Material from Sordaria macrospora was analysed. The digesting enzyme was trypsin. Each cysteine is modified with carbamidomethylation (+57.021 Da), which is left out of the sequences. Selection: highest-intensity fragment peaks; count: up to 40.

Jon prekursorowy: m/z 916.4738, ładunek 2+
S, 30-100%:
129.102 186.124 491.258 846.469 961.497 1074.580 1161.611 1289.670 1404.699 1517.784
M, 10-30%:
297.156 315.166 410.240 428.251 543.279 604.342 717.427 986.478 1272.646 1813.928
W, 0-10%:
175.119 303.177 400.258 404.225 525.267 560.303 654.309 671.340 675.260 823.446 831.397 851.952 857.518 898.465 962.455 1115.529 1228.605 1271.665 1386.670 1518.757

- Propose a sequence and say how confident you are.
  [Acetyl]-SGKLDQSLDEILSTQR
Reliability: very strong

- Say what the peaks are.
  * 175.12 = y_1
* 186.12 = internal-GK
* 297.16 = b_3-H2O
* 303.18 = y_2
* 315.17 = b_3
* 400.26 = a_4
* 404.23 = y_3
* 410.24 = b_4-H2O
* 428.25 = b_4
* 491.26 = y_4
* 525.27 = b_5-H2O
* 543.28 = b_5
* 604.34 = y_5
* 654.31 = b_6-NH3
* 671.34 = b_6
* 717.43 = y_6
* 823.45 = y_14^2
* 846.47 = y_7
* 851.95 = y_15^2
* 961.50 = y_8
* 986.48 = b_9
* 1074.58 = y_9
* 1115.53 = b_10
* 1161.61 = y_10
* 1228.61 = b_11
* 1271.67 = y_11-H2O
* 1272.65 = y_11-NH3
* 1289.67 = y_11
* 1404.70 = y_12
* 1517.78 = y_13

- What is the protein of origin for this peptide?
  RRM domain-containing protein (SMACR_02477, A0A8S8ZGJ9), residues 2 to 17.

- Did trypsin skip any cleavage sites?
  The missed-cleavage count is 1, with no cut after K3.

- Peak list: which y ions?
  y1, y2, y3, y4, y5, y6, y7, y8, y9, y10, y11, y12, y13, y14 and y15.